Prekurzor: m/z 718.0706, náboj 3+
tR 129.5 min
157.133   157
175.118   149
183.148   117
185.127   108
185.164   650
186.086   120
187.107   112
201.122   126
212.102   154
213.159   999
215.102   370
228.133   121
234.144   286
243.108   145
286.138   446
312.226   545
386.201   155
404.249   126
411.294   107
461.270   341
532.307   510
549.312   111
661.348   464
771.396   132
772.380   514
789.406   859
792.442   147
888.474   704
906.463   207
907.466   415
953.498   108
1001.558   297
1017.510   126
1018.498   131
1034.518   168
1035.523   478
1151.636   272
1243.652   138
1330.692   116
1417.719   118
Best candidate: VLVVGGPLSSGGQLVQEAGGLSK, probability 99%
Molecular formula: C94H162N26O31
Calculated monoisotopic mass: 2151.1899 Da
Explained intensity: 70%
Cleavages seen: 14 of 22
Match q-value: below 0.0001
Taxon: Sparus aurata
Neutral mass: 2151.190 Da
Residues whose order the peaks leave open: V1-L2, G5-L8, G11-Q13, G20-L21, S22-K23
Labelled peaks:
157.133   157 (none)
175.118   149 (none)
183.148   117 (none)
185.127   108 (none)
185.164   650 (a2)
186.086   120 (internal GQ)
187.107   112 (none)
201.122   126 (internal LS)
212.102   154 (internal GGP)
213.159   999 (b2)
215.102   370 (none)
228.133   121 (internal VQ)
234.144   286 (y2)
243.108   145 (internal GGQ)
286.138   446 (none)
312.226   545 (b3)
386.201   155 (y8-H2O++)
404.249   126 (y4)
411.294   107 (b4)
461.270   341 (y5)
532.307   510 (y6)
549.312   111 (none)
661.348   464 (y7)
771.396   132 (y8-H2O)
772.380   514 (y8-NH3)
789.406   859 (y8)
792.442   147 (none)
888.474   704 (y9)
906.463   207 (none)
907.466   415 (none)
953.498   108 (none)
1001.558   297 (y10)
1017.510   126 (none)
1018.498   131 (none)
1034.518   168 (none)
1035.523   478 (none)
1151.636   272 (b13)
1243.652   138 (y13)
1330.692   116 (y14)
1417.719   118 (y15)

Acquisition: This sample is of Sparus aurata origin. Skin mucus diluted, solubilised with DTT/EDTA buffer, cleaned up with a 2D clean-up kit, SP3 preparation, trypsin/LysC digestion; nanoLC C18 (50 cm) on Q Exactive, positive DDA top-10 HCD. Conditions of this sample: material: skin mucus; treatment: hypoxia. Proteolytic enzyme: trypsin. Analysis was carried out on Q Exactive.